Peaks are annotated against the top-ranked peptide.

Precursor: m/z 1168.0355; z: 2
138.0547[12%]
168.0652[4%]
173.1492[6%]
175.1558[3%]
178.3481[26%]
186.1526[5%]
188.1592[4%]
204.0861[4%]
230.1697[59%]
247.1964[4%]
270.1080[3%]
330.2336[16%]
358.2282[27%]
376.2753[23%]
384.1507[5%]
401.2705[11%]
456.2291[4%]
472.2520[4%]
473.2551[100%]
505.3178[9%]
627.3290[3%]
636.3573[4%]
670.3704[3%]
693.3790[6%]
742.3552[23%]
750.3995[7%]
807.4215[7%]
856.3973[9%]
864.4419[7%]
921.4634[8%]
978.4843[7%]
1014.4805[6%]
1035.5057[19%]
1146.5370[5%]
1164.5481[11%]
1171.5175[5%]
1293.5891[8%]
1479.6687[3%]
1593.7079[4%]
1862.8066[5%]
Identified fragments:
ion	m/z
y1 +K[TMT6plex]	376.28
y2 +E	505.32
y3 +M	636.36
y4 +G	693.38
y5 +G	750.40
y6 +G	807.42
y7 +G	864.44
y8 +G	921.46
y9 +G	978.48
y10 +G	1035.51
y11 +E	1164.55
y12 +E	1293.59
y13 +W	1479.67
y14 +N	1593.71
y17 +PGD	1862.81
b1 +[TMT6plex]-Q	358.23
b2 +D	473.26
b4 +PG	627.33
b5 +D	742.36
b6 +N	856.40
b8 +WE	1171.52
y11-18	1146.54
b2-17	456.23
a1	330.23
internal DPG	270.11
internal PGDN	384.15
intact tag	230.17
Peptide: [TMT6plex]-QDPGDNWEEGGGGGGGMEK[TMT6plex] (very high)
Monoisotopic mass: 2334.0588 Da
Mass error: -1.0 ppm
Share of listed intensity explained: 81%
Bond coverage: 17 of 18
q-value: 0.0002
Protein match: Protein CDV3 homolog (CDV3, Q9UKY7)
Species: Homo sapiens

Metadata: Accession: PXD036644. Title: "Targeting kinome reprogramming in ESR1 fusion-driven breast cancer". The study covers Homo sapiens and Mus musculus. Sample conditions: material: patient-derived xenograft tumor; clinical group: ER-positive breast cancer; fraction: 04. The peptides result from digestion with trypsin. The mass spectrometer used was LTQ Orbitrap, with HCD as the fragmentation method.